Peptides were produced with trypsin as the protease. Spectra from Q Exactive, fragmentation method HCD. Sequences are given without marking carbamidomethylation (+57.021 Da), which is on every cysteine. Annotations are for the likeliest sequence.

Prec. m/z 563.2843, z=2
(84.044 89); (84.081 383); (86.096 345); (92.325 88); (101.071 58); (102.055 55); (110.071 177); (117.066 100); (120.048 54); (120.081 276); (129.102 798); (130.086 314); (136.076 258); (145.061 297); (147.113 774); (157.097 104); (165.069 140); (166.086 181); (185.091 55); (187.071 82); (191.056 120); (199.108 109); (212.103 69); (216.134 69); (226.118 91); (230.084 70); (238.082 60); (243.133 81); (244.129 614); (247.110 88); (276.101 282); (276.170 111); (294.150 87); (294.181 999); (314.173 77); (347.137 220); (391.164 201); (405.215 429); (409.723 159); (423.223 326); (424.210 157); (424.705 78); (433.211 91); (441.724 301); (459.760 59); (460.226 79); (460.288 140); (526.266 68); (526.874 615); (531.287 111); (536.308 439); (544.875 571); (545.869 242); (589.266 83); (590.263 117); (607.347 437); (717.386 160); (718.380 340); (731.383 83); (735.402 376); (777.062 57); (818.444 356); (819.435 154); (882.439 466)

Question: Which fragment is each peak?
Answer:
147.113	y1 +K
294.181	y2 +F
423.223	y3 +E
536.308	y4 +L
607.347	y5 +A
735.402	y6 +Q
882.439	y7 +M[Oxidation]
441.724	y7^2
145.061	b2 +SG
244.129	b3 +V
391.164	b4 +M[Oxidation]
590.263	b6 +QA
129.102	y1-H2O
130.086	y1-NH3
276.170	y2-H2O
405.215	y3-H2O
717.386	y6-H2O
718.380	y6-NH3
818.444	y7-CH4SO
409.723	y7-CH4SO^2
433.211	y7-NH3^2
226.118	b3-H2O
526.266	b6-CH4SO
117.066	a2
216.134	a3
531.287	parent-CH4SO^2
157.097	int GV
243.133	int LE
247.110	int VM[Oxidation]
276.101	int M[Oxidation]Q
314.173	int ALE
347.137	int M[Oxidation]QA
84.044	Imm-E-H2O
84.081	Imm-K-NH3
86.096	Imm-L/I
101.071	Imm-Q
102.055	Imm-E
120.081	Imm-F

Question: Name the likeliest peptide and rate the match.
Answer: SGVM[Oxidation]QALEFK (0.99)

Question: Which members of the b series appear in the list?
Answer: b2, b3, b4 and b6.

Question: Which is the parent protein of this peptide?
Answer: Jacalin-related lectin 9 (JAL9, F4IB95, Arabidopsis thaliana), residues 108 to 117; the same sequence is also encoded elsewhere (other genes: 3).

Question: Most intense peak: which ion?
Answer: m/z 294.181 is due to y2, that is, the last 2 residues (FK), charge 1+.

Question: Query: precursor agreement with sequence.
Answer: m/z calculated: 563.2841. Resulting error: +0.4 ppm.